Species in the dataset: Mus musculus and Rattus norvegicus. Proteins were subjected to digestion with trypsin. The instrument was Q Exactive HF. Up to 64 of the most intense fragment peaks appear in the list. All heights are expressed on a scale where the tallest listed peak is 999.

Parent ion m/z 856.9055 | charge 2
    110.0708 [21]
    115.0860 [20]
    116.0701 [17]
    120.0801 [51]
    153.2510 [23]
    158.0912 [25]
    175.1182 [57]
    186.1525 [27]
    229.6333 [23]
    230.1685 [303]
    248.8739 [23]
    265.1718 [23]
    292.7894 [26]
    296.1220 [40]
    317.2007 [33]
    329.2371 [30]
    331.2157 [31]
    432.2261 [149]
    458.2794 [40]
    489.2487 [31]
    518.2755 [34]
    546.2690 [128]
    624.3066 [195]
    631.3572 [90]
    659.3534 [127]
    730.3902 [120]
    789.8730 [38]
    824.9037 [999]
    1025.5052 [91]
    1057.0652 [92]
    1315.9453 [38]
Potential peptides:
1) [+229.1629]-SDGGLAPM[+15.9949]DAFSGSR (99%)
Mods: a TMT 6/10/11-plex tag on the N-terminus and oxidation on M8
Formula: C68[13C]4H114N19[15N]O26S
Monoisotopic mass: 1711.8038 Da
Mass error: -4.3 ppm
Backbone bonds with an ion: 8 of 14
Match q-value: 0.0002
Order taken from the database: P7-D9, A10-S14
Explained peaks: y1 +R at 175.1182; y6 at 624.3066; b1 +[+229.1629]-S at 317.2007; b2 +D at 432.2261; b3 +G at 489.2487; b4 +G at 546.2690; b5 +L at 659.3534; b6 +A at 730.3902; y1-NH3 at 158.0912; b9-CH4SO at 1025.5052; a4 at 518.2755; a5 at 631.3572; prec-CH4SO++ at 824.9037; imm. F at 120.0801; tag ion at 230.1685